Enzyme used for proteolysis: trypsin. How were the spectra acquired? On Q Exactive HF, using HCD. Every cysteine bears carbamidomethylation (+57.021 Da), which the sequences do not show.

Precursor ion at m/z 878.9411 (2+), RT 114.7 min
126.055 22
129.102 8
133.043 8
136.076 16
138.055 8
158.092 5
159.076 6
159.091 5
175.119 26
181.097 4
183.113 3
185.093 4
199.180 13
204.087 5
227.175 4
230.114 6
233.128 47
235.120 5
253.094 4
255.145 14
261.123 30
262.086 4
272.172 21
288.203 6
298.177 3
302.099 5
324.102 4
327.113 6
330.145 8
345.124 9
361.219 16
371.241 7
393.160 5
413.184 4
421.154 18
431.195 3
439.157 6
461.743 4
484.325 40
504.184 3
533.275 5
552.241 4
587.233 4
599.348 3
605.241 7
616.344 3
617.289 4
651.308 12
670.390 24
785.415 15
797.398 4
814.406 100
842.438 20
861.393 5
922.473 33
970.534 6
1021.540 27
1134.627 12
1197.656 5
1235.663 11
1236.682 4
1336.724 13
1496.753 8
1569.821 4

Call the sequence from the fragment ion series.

The precursor m/z of 878.9411 at charge 2+ translates to a neutral mass of 1755.868 Da.

The y ions, taken from the C-terminus, build up from water plus a proton (19.018):
y1 175.119: +156.101 = R
y2 272.172: +97.053 = P
y3 371.241: +99.069 = V
y4 484.325: +113.084 = L/I
y5 599.348: +115.023 = D
y6 670.390: +71.042 = A
y7 785.415: +115.025 = D
y8 922.473: +137.058 = H
y9 1021.540: +99.067 = V
y10 1134.627: +113.087 = L/I
y11 1235.663: +101.036 = T
y12 1336.724: +101.061 = T
y13 1496.753: +160.029 = C(+57.02)
What is left from the last y ion to MH+: 260.12 = possibly L/I + M(+15.99), or P + Y

The b series is read from the N-terminus and starts from a proton (1.007):
b2 261.123: +260.116 = possibly L/I + M(+15.99), or P + Y
b3 421.154: +160.031 = C(+57.02)

The steps fix (260.116 Da)CTTLVHDADLVPR, where a mass stands for residues that they leave open. Mass does not tell L from I, so L stands for either.

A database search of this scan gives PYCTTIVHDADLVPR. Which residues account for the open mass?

- PY: calculated 260.116, observed 260.116
The peptide's calculated mass is 1755.861 Da.

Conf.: 99%
Peak assignments:
immonium C(cam)	133.043
immonium Y	136.076
y1-NH3+	158.092
y1+	175.119
a2+	233.128
internal-HD	253.094
y2-NH3+	255.145
b2+	261.123
internal-CT	262.086
y2+	272.172
internal-DAD	302.099
internal-YC	324.102
y3+	371.241
a3+	393.160
b3+	421.154
internal-HDAD	439.157
y8++	461.743
y4+	484.325
y5+	599.348
b5-H2O+	605.241
y6+	670.390
y7+	785.415
y8+	922.473
y9+	1021.540
y10+	1134.627
y11+	1235.663
y12+	1336.724
y13+	1496.753